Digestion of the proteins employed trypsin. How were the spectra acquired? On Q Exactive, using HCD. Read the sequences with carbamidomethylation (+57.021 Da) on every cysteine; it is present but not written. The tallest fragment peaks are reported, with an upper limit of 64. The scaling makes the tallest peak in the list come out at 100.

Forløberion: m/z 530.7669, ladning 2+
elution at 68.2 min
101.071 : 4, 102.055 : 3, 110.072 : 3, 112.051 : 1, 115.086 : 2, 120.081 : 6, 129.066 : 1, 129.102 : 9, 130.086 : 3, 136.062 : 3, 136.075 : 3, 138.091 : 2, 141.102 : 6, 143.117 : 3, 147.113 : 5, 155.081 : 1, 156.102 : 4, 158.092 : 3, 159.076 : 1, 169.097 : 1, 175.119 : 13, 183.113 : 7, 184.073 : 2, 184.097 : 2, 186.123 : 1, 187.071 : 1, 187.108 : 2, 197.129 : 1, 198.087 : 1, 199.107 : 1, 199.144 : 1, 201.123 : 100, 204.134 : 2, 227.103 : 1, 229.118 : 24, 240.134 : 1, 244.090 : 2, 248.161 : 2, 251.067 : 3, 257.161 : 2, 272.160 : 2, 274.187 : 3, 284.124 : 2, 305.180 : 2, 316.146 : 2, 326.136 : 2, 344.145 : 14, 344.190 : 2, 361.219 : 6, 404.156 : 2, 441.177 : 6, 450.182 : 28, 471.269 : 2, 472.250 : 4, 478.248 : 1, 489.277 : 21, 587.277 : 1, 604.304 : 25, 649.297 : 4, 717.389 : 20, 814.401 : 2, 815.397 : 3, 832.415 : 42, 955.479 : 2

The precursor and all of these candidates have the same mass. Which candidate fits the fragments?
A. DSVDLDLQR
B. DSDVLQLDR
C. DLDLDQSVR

Answer: C (DLDLDQSVR).

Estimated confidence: 99%
Labelled peaks:
mz,ion
175.119,y1
274.187,y2
361.219,y3
489.277,y4
604.304,y5
717.389,y6
832.415,y7
229.118,b2
344.145,b3
158.092,y1-NH3
257.161,y2-NH3
344.190,y3-NH3
471.269,y4-H2O
472.250,y4-NH3
587.277,y5-NH3
814.401,y7-H2O
326.136,b3-H2O
201.123,a2
316.146,a3
169.097,SV-H2O internal
187.108,SV internal
101.071,Q immonium